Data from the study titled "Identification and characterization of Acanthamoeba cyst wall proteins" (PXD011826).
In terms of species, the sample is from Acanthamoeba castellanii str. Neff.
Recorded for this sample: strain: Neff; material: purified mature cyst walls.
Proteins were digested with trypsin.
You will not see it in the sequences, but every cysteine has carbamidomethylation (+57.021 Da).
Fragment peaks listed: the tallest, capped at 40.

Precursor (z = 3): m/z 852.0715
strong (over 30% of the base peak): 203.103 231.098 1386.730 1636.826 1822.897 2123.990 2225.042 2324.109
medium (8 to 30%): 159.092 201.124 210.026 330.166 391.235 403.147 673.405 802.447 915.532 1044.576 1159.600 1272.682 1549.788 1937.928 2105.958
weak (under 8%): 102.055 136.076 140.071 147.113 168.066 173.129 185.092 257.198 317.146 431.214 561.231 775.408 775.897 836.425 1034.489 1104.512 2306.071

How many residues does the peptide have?
22 residues.

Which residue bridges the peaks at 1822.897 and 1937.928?
Here the gap is 115.031, a match for aspartate (D) with its residue mass of 115.027.

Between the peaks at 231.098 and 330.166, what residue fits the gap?
The spacing comes out at 99.068. That corresponds to valine (V), residue mass 99.068.

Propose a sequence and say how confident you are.
TEVTGEDWSYNLDEIEGPKPFK (prob. 99%)

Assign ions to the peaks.
102.055,imm E
136.076,imm Y
147.113,y1+
159.092,imm W
173.129,internal-VT-CO
201.124,internal-VT
203.103,a2+
231.098,b2+
330.166,b3+
391.235,y3+
403.147,internal-TGED
431.214,b4+
673.405,y6+
802.447,y7+
915.532,y8+
1044.576,y9+
1104.512,y19-NH3++
1159.600,y10+
1272.682,y11+
1386.730,y12+
1549.788,y13+
1636.826,y14+
1822.897,y15+
1937.928,y16+
2123.990,y18+
2225.042,y19+
2324.109,y20+

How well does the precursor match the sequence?
With a calculated m/z of 852.0710, the error comes to +0.6 ppm.

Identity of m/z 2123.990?
mz=2123.990; ion=y18+; description=the last 18 residues (GEDWSYNLDEIEGPKPFK), charge 1+

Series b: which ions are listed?
b2, b3 and b4.

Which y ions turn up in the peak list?
y1, y3, y6, y7, y8, y9, y10, y11, y12, y13, y14, y15, y16, y18, y19 and y20.